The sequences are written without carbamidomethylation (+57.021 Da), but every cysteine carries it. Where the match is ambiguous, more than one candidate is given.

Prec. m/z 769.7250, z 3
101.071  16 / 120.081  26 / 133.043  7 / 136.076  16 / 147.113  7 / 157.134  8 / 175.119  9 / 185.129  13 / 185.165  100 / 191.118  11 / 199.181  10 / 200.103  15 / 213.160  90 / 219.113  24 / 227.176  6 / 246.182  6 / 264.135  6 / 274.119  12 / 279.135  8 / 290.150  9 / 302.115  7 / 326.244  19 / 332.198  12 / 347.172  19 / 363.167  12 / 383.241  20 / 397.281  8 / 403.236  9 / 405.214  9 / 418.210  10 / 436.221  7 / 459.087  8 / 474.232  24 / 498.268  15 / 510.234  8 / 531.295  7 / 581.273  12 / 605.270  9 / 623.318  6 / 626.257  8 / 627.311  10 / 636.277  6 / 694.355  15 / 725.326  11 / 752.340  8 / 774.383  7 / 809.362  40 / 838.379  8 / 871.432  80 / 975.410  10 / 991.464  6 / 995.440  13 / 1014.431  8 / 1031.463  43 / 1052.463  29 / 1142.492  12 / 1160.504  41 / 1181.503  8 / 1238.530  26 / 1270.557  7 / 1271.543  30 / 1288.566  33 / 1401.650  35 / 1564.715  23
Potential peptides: {"VLIAFAQYLQQ[+0.9840]CPFEDHVK": "98%"}
PTMs: deamidation on Q11
Mass error: +5.5 ppm
Explained intensity: 77%
Species: Homo sapiens
Fragment matches:
- 185.17: a2
- 213.16: b2
- 871.43: y7
- 1031.46: y8
- 1160.50: y9
- 1401.65: y11
- 1288.57: y10
- 1271.54: y10-NH3
- 120.08: imm. F
- 219.11: int(AF)
- 1564.72: y12
- 383.24: y3
- 347.17: int(FAQ)
- 326.24: b3
- 136.08: imm. Y
- 101.07: imm. Q
- 200.10: int(AQ)
- 498.27: y4
- 185.13: int(IA)
- 332.20: int(IAF)
- 1142.49: y9-H2O
- 363.17: int(AQY)
- 725.33: int(PFEDHV)
- 191.12: int(AF-CO)
- 418.21: int(AFAQ)
- 627.31: y5
- 199.18: int(LI-CO)
- 405.21: int(QYL)
- 290.15: int(AFA)
- 403.24: int(IAFA)
- 157.13: int(IA-CO)
- 510.23: int(FAQY)
- 397.28: b4
- 626.26: int(PFEDH)
- 838.38: y13-NH3(2+)
- 1014.43: y8-NH3
- 147.11: y1
- 133.04: imm. C(cam)
- 774.38: y6
- 436.22: y7(2+)
- 1270.56: y10-H2O
- 227.18: int(LI)
- 991.46: y16(2+)
- 636.28: y10-NH3(2+)
- 246.18: y2

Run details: Sample organism: Homo sapiens. Sample details: material: stimulated saliva; extract: LysC and trypsin digest; method: nano-LC C18 reversed phase, Q Exactive HF, top12 DDA HCD. The spectra were recorded with HCD fragmentation.